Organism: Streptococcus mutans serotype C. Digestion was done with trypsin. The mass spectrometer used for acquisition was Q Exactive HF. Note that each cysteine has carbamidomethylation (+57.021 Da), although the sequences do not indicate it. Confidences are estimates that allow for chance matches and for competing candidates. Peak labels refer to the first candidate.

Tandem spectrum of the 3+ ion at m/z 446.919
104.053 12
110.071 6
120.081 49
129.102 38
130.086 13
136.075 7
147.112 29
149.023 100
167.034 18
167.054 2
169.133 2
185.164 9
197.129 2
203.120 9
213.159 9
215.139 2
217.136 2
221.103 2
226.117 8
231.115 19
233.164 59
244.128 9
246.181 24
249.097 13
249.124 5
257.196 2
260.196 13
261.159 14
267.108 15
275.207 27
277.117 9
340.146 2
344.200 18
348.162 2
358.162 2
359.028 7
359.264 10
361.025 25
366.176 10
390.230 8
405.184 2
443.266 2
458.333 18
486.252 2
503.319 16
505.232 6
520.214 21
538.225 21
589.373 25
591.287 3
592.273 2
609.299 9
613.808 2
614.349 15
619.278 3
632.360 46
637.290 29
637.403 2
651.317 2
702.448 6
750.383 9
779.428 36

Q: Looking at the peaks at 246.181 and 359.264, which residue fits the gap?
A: A gap of 113.083 fits leucine or isoleucine (L/I), residue mass 113.084.

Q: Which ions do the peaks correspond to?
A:
| m/z | ion |
|---|---|
| 147.112 | y1 +K |
| 246.181 | y2 +V |
| 359.264 | y3 +I |
| 458.333 | y4 +V |
| 589.373 | y5 +M |
| 702.448 | y6 +L |
| 267.108 | b2 +EH |
| 366.176 | b3 +V |
| 538.225 | b5 +GD |
| 637.290 | b6 +V |
| 750.383 | b7 +L |
| 129.102 | y1-H2O |
| 130.086 | y1-NH3 |
| 249.097 | b2-H2O |
| 348.162 | b3-H2O |
| 405.184 | b4-H2O |
| 520.214 | b5-H2O |
| 619.278 | b6-H2O |
| 609.299 | a6 |
| 344.200 | int(VLM) |
| 443.266 | int(VLMV) |
| 104.053 | M immonium |
| 110.071 | H immonium |

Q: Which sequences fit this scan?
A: EHVGDVLMVIVK (99%)

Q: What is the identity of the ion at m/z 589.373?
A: The peak at m/z 589.373 is y5: the last 5 residues (MVIVK), charge 1+.